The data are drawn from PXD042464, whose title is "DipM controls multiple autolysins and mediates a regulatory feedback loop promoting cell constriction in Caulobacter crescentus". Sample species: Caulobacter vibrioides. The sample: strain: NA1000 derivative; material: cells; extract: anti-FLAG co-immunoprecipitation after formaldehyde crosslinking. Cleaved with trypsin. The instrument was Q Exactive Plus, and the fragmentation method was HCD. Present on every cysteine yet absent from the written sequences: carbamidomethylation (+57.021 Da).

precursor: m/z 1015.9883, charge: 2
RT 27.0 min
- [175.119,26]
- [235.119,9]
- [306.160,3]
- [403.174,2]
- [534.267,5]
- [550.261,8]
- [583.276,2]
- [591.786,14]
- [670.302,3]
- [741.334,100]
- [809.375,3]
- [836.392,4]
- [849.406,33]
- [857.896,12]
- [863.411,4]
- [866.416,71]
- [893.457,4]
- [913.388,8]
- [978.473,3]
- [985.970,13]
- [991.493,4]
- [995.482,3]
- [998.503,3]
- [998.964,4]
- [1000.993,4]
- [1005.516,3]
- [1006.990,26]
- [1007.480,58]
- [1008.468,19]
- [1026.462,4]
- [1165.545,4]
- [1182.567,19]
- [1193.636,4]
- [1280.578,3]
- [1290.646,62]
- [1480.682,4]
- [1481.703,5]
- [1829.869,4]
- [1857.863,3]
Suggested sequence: LGEPHSIDRLGDASYNMR
Reliability: very high, 99%
Other possibilities: n/a
Calculated monoisotopic mass: 2029.9640 Da; Bonds covered: 10 of 17; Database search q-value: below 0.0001; Protein: Soluble lytic murein transglycosylase SdpA (sdpA, A0A0H3C7P1); Location: 570-587; Protein's organism: Caulobacter vibrioides; Neutral mass: 2029.962 Da
Fragment assignments: 175.119 y1, 306.160 y2, 583.276 y4, 670.302 y5, 741.334 y6, 913.388 y8, 1026.462 y9, 1182.567 y10, 591.786 y10(2+), 866.416 y15(2+), 534.267 b5, 849.406 b8, 1005.516 b9, 1290.646 b12, 863.411 b16(2+), 403.174 y3-NH3, 1008.468 y9-H2O, 1165.545 y10-NH3, 1280.578 y11-NH3, 1480.682 y13-NH3, 809.375 y14-NH3(2+), 857.896 y15-NH3(2+), 1006.990 precursor-H2O(2+), 1007.480 precursor-NH3(2+), 235.119 int. PH, 550.261 int. PHSID